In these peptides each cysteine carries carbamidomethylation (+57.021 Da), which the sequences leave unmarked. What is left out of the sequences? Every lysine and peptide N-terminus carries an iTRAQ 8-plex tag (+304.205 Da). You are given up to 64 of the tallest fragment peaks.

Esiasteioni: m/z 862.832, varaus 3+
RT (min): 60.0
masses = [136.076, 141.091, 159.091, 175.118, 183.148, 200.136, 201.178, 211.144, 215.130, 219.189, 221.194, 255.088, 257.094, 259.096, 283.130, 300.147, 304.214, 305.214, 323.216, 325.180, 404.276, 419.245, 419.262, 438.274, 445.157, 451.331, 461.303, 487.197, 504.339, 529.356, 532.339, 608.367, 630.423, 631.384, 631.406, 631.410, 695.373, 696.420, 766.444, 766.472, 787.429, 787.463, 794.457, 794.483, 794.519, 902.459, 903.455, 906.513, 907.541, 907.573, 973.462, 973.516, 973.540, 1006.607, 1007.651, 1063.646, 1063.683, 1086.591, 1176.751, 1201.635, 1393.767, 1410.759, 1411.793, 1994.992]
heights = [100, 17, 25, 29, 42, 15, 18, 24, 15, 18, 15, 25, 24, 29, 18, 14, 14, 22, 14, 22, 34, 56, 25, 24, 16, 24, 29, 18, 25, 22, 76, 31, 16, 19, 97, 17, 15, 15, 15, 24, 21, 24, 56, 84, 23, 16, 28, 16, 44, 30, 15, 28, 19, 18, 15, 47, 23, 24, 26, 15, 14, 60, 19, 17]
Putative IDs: {"NLVYIVGLPLNLADEELLQR": "99%"}
Modifications: only the fixed ones
Explained intensity: 40%
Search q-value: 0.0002
Source protein: CCR4-NOT transcription complex subunit (Ahy_A03g016820, A0A445E4E3)
Location: 110-129
Measured neutral mass: 2585.474 Da
Order taken from the database: P9-N11, L12-A13, L17-Q19
Peak labels: imm. Y at 136.076 | y1 at 175.118 | intact tag at 305.214 | b1 at 419.262 | LPLN internal at 438.274 | ADEE internal at 445.157 | a2 at 504.339 | y4 at 529.356 | b2 at 532.339 | b3 at 631.410 | a4 at 766.472 | y6 at 787.429 | b4 at 794.483 | y7 at 902.459 | b5 at 907.541 | b6 at 1006.607 | b7 at 1063.646 | y9 at 1086.591 | b8 at 1176.751 | y12 at 1410.759

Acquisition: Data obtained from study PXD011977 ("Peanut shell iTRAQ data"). The sample is from Arachis hypogaea. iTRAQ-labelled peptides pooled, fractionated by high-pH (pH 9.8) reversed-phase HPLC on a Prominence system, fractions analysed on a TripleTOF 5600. Sample details: run type: fraction series; material: shell; extract: high-pH reversed-phase peptide fraction; itraq channels: mixed treatment conditions. For digestion, trypsin was used. Data acquired on TripleTOF 5600.